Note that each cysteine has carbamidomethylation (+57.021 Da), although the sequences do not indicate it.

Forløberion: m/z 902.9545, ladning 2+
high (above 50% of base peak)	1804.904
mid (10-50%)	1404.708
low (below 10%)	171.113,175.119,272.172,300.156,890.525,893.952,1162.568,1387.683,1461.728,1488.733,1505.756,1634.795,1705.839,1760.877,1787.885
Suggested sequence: VAETPQCETTIFRPR
Match confidence: near certain, 99%
Other contenders: none found
PTMs: only the fixed ones | Formula: C77H125N23O25S | Monoisotopic mass: 1803.8938 Da | Error: +0.4 ppm | Share of listed intensity explained: 93% | Bonds covered: 7 of 14 | From protein: GDP-mannose 4,6-dehydratase (gmd, A0ABY3YSY1) | Location: 141-155 | Precursor neutral mass: 1803.894 Da | Order not shown by the fragments: P5-E8, T9-R13
Annotation: b2 = 171.113, y1 = 175.119, y2 = 272.172, b3 = 300.156, y7 = 890.525, p-H2O(2+) = 893.952, y9-NH3 = 1162.568, y11-NH3 = 1387.683, y11 = 1404.708, y12-NH3 = 1488.733, y12 = 1505.756, y13 = 1634.795, y14 = 1705.839, p = 1804.904

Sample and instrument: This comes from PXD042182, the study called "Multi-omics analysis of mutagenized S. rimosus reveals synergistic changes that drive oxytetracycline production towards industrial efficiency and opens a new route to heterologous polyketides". The sample is from Streptomyces rimosus subsp. rimosus. Conditions of this sample: material: cells. Protein digestion was performed with trypsin. Note that the instrument was Q Exactive HF. These are deconvoluted peaks, so an ion of higher charge, the precursor included, can appear at its 1+ m/z.